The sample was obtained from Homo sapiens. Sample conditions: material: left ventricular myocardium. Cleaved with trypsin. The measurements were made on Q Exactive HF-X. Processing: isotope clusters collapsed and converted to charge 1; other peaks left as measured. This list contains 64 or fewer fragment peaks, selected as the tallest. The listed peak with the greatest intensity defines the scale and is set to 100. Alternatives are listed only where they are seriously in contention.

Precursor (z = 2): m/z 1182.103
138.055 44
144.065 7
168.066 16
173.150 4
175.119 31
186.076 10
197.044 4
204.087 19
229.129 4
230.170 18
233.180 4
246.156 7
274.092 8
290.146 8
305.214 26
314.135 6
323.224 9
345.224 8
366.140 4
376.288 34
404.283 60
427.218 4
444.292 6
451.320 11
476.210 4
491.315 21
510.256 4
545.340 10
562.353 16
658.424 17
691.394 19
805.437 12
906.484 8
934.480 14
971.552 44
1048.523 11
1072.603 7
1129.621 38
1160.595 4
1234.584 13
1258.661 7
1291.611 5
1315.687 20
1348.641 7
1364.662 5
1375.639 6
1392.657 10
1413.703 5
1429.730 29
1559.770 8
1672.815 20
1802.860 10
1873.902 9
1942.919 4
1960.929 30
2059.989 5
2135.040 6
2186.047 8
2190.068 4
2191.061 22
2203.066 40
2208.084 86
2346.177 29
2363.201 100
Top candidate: (tmtpro)-VSAENENGEGTPSEITVVAR [near certain, 99%]
PTMs: a TMTpro tag on the N-terminus; Molecular formula: C92[13C]7H164N26[15N]2O38; Share of listed intensity explained: 58%; Source protein: Titin (TTN, Q8WZ42); Residues: 20882-20901; Measured neutral mass: 2362.191 Da
Annotation:
175.12	y1
229.13	y2-NH3
246.16	y2
305.21	intact tag
314.14	int(PSE)
345.22	y3
376.29	a1
404.28	b1
427.22	int(PSEI)
444.29	y4
491.32	b2
545.34	y5
562.35	b3
658.42	y6
691.39	b4
805.44	b5
906.48	a6
934.48	b6
971.55	y9
1048.52	b7
1072.60	y10
1129.62	y11
1234.58	b9
1258.66	y12
1291.61	b10
1315.69	y13
1364.66	a11
1375.64	b11-NH3
1392.66	b11
1429.73	y14
1672.82	y16
2363.20	p